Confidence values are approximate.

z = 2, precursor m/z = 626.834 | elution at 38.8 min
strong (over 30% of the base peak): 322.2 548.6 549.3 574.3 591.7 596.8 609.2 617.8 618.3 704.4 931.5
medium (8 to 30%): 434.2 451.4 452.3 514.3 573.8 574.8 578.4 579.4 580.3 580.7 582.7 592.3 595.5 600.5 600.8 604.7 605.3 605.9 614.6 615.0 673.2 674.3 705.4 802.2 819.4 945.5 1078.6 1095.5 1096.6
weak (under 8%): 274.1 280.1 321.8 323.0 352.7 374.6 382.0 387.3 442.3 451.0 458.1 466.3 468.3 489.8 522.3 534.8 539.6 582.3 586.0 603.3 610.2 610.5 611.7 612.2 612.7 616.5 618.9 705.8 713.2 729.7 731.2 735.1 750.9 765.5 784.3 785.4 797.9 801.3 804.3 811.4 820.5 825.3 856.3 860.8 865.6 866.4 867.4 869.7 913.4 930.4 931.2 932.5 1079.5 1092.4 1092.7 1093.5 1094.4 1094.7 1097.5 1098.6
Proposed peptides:
#1 (+304.21)-EDRPEFR | very high
PTMs: a TMTpro tag on the N-terminus
Monoisotopic mass: 1251.6532 Da
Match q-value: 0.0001
From protein: Large ribosomal subunit protein uL30 (rpmD, A0A291QDP3)
Location: 38-44
Protein's organism: Streptomyces formicae
Stretches of unproven order: none
Peaks accounted for: parent-18(2+) (617.8), b2 (549.3), b5 (931.5), y5 (704.4), y2 (322.2), b3 (705.4), b1 or y3-17 (434.2), y3 (451.4), b6 (1078.6), y6 (819.4), b6 isotope (1079.5), y6 isotope (820.5), b4-17 (785.4), b5 isotope (932.5), b5-18 (913.4)

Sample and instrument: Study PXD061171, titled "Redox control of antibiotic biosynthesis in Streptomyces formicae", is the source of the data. The sample analysed here came from Streptomyces formicae. Proteins were proteolysed with trypsin. Instrument: Orbitrap Eclipse, CID. Fragments were measured at unit resolution, so match them within 0.5 m/z.